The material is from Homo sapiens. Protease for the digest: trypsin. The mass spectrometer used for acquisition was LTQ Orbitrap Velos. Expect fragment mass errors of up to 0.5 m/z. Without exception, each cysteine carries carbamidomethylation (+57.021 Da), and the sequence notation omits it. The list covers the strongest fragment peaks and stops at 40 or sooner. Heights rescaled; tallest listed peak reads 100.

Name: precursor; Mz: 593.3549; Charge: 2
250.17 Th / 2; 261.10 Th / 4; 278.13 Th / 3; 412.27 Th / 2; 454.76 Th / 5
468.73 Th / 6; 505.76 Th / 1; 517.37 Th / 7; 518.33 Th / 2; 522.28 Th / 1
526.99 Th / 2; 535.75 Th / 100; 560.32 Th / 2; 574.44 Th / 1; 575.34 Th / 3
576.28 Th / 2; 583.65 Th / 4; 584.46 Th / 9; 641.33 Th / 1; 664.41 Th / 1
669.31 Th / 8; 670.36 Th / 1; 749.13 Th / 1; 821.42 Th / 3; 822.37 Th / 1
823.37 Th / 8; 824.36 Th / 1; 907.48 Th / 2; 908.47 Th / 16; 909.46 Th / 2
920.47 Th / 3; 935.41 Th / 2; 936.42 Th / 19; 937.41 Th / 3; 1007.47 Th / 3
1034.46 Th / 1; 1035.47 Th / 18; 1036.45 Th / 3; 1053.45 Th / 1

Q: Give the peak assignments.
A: 517.37 -> y5+, 908.47 -> y8+, 454.76 -> y8++, 535.75 -> y9++, 278.13 -> b2+, 522.28 -> b4+, 669.31 -> b5+, 823.37 -> b7+, 936.42 -> b8+, 468.73 -> b8++, 1035.47 -> b9+, 261.10 -> b2-NH3+, 1007.47 -> a9+, 584.46 -> p-H2O++, 518.33 -> y5+ isotope, 670.36 -> b5+ isotope, 824.36 -> b7+ isotope, 909.46 -> y8+ isotope, 937.41 -> b8+ isotope, 1036.45 -> b9+ isotope

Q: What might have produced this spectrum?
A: DR(+6.02)PFFPGLVK(+4.03)
Est. probability: 99%

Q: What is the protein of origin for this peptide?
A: Putative nucleoside diphosphate kinase (NME2P1, O60361), residues 42 to 51; it is shared, with other genes numbering 1.

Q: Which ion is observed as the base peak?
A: m/z 535.75 is identified as y9++, representing the last 9 residues (RPFFPGLVK), charge 2+.